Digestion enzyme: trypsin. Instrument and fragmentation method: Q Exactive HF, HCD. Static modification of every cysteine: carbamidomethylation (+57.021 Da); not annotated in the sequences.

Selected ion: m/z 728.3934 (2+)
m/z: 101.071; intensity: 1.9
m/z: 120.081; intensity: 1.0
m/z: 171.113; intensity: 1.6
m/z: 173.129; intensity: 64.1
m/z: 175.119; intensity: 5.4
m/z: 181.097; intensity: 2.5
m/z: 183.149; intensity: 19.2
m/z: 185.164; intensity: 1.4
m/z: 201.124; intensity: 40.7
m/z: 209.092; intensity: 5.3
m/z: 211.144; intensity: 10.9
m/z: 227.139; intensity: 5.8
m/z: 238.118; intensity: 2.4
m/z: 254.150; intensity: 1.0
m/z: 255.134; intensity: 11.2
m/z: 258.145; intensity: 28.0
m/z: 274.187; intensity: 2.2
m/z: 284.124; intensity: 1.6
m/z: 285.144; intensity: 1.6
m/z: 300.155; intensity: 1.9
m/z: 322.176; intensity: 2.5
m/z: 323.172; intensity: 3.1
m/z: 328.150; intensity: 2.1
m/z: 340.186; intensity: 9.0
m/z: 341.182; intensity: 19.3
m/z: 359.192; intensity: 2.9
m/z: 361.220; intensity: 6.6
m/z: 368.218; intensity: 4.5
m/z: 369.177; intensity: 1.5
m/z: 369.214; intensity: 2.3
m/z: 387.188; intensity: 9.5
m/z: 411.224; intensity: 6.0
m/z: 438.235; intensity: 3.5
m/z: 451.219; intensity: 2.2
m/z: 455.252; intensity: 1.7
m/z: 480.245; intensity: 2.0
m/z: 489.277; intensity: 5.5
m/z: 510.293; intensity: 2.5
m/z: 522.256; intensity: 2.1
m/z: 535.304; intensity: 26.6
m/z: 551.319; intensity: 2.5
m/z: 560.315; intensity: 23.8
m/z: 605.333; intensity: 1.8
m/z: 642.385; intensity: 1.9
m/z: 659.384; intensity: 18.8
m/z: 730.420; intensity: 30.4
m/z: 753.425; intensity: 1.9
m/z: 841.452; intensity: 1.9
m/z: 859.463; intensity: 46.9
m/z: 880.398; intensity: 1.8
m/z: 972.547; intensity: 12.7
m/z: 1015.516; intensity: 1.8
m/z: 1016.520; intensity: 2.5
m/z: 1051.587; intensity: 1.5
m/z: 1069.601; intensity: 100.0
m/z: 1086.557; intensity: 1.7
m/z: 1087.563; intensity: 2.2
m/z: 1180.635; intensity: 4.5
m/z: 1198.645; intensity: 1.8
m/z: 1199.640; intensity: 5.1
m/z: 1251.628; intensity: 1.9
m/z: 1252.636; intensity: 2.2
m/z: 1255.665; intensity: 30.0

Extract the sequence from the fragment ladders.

Precursor m/z 728.3934, charge 2+, neutral mass 1454.772 Da.

Reading from the C-terminal end, the y series starts at water plus a proton (19.018):
y1 175.119: +156.101 = R
y2 274.187: +99.068 = V
y3 361.220: +87.033 = S
y4 489.277: +128.057 = Q
y5 560.315: +71.038 = A
y6 659.384: +99.069 = V
y7 730.420: +71.036 = A
y8 859.463: +129.043 = E
y9 972.547: +113.084 = L/I
y10 1069.601: +97.054 = P
y11 1198.645: +129.044 = tentatively E
y12 1255.665: +57.020 = G
The last y ion falls 200.11 short of MH+, which corresponds to possibly L/I + S, or T + V

Series: b; read from: N-terminus; start: a proton (1.007):
b2 201.124: +200.117 = possibly L/I + S, or T + V
b3 258.145: +57.021 = G
b4 387.188: +129.043 = tentatively E

Result: {200.117}G{129.043}PLEAVAQSVR, incomplete where a mass is shown. I and L are not distinguished.

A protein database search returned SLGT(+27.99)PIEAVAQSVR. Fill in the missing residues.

SL accounts for the 200.117 gap (calc. 200.116).
T(+27.99) accounts for the 129.043 gap (calc. 129.043).
The whole peptide comes to 1454.773 Da, against 1454.772 measured.

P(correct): 90%
Explained peaks: 1069.601 -> y10+; 173.129 -> a2+; 859.463 -> y8+; 201.124 -> b2+; 730.420 -> y7+; 1255.665 -> y12+; 258.145 -> b3+; 535.304 -> y10++; 560.315 -> y5+; 183.149 -> PI-CO internal; 659.384 -> y6+; 972.547 -> y9+; 211.144 -> PI internal; 387.188 -> b4+; 340.186 -> T(+27.99)PI internal; 361.220 -> y3+; 411.224 -> PIEA internal; 489.277 -> y4+; 175.119 -> y1+; 1180.635 -> y11-H2O+; 359.192 -> a4+; 322.176 -> T(+27.99)PI-H2O internal; 510.293 -> PIEAV internal; 274.187 -> y2+; 841.452 -> y8-H2O+; 300.155 -> LGT(+27.99) internal; 101.071 -> Q immonium; 1198.645 -> y11+; 284.124 -> GT(+27.99)P internal; 171.113 -> LG internal; 1051.587 -> y10-H2O+; 369.177 -> b4-H2O+